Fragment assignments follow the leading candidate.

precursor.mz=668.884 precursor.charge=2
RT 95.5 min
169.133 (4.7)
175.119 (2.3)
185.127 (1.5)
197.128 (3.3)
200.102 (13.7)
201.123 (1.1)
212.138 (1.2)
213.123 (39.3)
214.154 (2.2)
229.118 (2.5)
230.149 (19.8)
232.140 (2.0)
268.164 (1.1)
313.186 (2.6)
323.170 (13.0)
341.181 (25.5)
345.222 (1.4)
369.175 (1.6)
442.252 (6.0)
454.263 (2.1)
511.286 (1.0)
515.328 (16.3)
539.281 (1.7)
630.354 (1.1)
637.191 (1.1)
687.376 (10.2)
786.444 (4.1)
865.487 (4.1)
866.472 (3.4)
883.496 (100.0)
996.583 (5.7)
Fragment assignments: 169.133 -> PV-CO internal | 175.119 -> y1 | 185.127 -> a2 | 197.128 -> PV internal | 200.102 -> AQ internal | 213.123 -> b2 | 232.140 -> y2 | 313.186 -> a3 | 323.170 -> b3-H2O | 341.181 -> b3 | 345.222 -> y3 | 369.175 -> PVGD internal | 442.252 -> y9++ | 454.263 -> b4 | 515.328 -> y5 | 539.281 -> PVGDGL internal | 630.354 -> y6 | 687.376 -> y7 | 786.444 -> y8 | 865.487 -> y9-H2O | 866.472 -> y9-NH3 | 883.496 -> y9 | 996.583 -> y10
Peptide: [+27.9949]-IAQIPVGDGLLGR (confidence 0.80)

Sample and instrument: Nuclei isolation and acid extraction of histones, TCA precipitation, short run on 14% SDS-PAGE, in-gel trypsin digestion; nanoLC-MS/MS on C18 with Orbitrap Astral (DDA, HCD) or Orbitrap Exploris 480. Experimental condition: organism: Undaria pinnatifida; medium: Provasoli enriched seawater; extract: acid-extracted histones, in-gel trypsin digest; method: Orbitrap Astral, data-dependent acquisition. Cleavage enzyme: trypsin. Fragmentation was carried out by HCD.